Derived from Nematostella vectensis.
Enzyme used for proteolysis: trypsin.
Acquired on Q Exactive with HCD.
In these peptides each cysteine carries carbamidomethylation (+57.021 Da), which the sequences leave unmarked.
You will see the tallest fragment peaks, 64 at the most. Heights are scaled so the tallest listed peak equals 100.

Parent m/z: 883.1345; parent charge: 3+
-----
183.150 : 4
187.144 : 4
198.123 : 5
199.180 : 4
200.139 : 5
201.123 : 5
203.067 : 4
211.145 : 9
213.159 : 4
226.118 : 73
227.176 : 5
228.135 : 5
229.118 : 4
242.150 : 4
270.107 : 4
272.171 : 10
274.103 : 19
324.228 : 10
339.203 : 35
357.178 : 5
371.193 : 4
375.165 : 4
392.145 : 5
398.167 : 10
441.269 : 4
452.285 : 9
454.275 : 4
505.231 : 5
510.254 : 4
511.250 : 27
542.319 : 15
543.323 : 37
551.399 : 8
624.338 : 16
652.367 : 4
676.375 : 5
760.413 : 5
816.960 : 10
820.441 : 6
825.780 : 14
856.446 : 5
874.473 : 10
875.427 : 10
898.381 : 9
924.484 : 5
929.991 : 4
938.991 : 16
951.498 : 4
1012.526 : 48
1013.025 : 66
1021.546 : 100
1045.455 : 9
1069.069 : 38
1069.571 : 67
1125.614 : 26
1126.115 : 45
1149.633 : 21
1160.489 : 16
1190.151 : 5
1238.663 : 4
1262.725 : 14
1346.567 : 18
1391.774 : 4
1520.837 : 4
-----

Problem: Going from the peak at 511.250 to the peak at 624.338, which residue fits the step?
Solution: Here the gap is 113.088, a match for leucine or isoleucine (L/I) with its residue mass of 113.084.

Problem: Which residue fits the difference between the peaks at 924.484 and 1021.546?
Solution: The difference is 97.062, which corresponds to proline (P), residue mass 97.053.

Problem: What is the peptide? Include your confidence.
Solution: GDPQLLFEDIQELKPTFFASVPR
Conf.: 99%

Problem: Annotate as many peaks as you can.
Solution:
272.171  y2
676.375  y6
924.484  y8
1021.546  y9
1149.633  y10
1262.725  y11
1391.774  y12
760.413  y13++
816.960  y14++
874.473  y15++
938.991  y16++
1012.526  y17++
1069.069  y18++
1125.614  y19++
825.780  y21+++
270.107  b3
398.167  b4
511.250  b5
624.338  b6
929.991  y16-H2O++
339.203  internal-PQL
357.178  internal-DIQ
371.193  internal-IQE
392.145  internal-FED
452.285  internal-PQLL
505.231  internal-LFED
1013.025  y17++ iso1
1069.571  y18++ iso1
1126.115  y19++ iso1